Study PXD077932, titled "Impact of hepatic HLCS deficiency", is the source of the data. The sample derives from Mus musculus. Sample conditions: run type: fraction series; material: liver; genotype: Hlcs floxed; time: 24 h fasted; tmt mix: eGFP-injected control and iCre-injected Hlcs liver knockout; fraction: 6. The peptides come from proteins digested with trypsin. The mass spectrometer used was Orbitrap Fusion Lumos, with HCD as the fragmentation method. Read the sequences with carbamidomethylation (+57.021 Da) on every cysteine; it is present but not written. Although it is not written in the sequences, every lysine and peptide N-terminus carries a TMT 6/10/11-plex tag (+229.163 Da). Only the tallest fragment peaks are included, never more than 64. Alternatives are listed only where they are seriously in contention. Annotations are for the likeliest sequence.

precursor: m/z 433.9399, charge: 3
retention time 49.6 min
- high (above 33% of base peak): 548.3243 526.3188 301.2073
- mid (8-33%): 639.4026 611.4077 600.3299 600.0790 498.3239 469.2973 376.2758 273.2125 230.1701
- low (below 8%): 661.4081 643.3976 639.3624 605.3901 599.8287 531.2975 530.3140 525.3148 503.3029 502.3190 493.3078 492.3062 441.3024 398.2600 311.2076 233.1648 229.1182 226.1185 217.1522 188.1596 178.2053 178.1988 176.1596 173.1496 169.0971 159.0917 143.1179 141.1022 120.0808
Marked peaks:
ion	m/z
internal PA-CO	141.1022
internal PA	169.0971
y2 2+	217.1522
internal PAG	226.1185
internal LN(+0.98)	229.1182
tag ion	230.1701
a1	273.2125
b1	301.2073
y1	376.2758
b2	398.2600
a3	441.3024
b3	469.2973
a4	498.3239
b4	526.3188
y3-H2O	530.3140
y3-NH3	531.2975
y3	548.3243
a5	611.4077
b5	639.4026
y4-H2O	643.3976
y4	661.4081
Match: APAGILN(+0.98)GK 98%
Elemental formula: C53[13C]8H104N12[15N]2O16
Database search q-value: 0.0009
Source protein: C-1-tetrahydrofolate synthase, cytoplasmic (Mthfd1, Q922D8)
Residues: 2-10